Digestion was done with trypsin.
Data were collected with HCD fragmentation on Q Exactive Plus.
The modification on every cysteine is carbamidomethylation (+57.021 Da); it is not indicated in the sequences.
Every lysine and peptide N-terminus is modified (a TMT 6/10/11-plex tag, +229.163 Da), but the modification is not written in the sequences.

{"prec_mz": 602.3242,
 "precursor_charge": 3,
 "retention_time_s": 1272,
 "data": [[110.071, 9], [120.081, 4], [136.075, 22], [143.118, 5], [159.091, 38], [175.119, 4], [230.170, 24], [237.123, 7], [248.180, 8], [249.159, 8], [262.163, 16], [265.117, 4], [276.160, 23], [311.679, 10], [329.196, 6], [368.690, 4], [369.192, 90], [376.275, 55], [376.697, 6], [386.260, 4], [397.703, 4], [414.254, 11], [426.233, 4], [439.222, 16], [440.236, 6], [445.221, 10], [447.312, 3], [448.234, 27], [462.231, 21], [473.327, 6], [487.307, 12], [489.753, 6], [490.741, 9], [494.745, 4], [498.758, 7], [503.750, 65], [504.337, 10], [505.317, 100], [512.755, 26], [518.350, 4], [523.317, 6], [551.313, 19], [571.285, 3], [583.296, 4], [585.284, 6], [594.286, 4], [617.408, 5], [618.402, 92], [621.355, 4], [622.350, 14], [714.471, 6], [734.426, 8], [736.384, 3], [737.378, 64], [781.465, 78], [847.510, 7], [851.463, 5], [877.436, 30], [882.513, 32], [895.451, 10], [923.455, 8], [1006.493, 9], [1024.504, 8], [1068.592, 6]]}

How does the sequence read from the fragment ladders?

The neutral mass calculated from the precursor m/z 602.3242 and charge 3+ is 1803.951 Da.

Take water plus a proton (19.018) as the start and read the y series from the C-terminus:
y1 376.275: +357.257 = K(+229.16)
y2 505.317: +129.042 = E
y3 618.402: +113.085 = L/I
y4 781.465: +163.063 = Y
y5 882.513: +101.048 = T
y6 1068.592: +186.079 = W
Final y -> MH+: 736.37 = an unassigned stretch

b series (read from the N-terminus; start 1.007, a proton):
b2 414.254: +413.247 = a gap that may be P + S, after taking off the terminal +229.16 (this step gives no order)
b3 551.313: +137.059 = H
b4 622.350: +71.037 = A
b5 737.378: +115.028 = D
b6 923.455: +186.077 = W
b7 1024.504: +101.049 = T

Partial sequence: <413.247>HADWTYLEK. L = Leu or Ile.

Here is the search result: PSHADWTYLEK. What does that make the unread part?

413.247 = (tmt)-PS (calculated 413.248)
Whole peptide: calculated 1803.956 Da, measured 1803.951.

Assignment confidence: secure
Annotation:
- immonium H, 110.071
- immonium Y, 136.075
- immonium W, 159.091
- cleaved tag, 230.170
- int(TY-CO), 237.123
- int(TY), 265.117
- b3++, 276.160
- b4++, 311.679
- b5++, 369.192
- y1+, 376.275
- a2+, 386.260
- b2+, 414.254
- b6++, 462.231
- y2-H2O+, 487.307
- b7-H2O++, 503.750
- y2+, 505.317
- b7++, 512.755
- a3+, 523.317
- b3+, 551.313
- b8-H2O++, 585.284
- b8++, 594.286
- y3+, 618.402
- b4+, 622.350
- b5+, 737.378
- y4+, 781.465
- y5+, 882.513
- b6+, 923.455
- b7-H2O+, 1006.493
- b7+, 1024.504
- y6+, 1068.592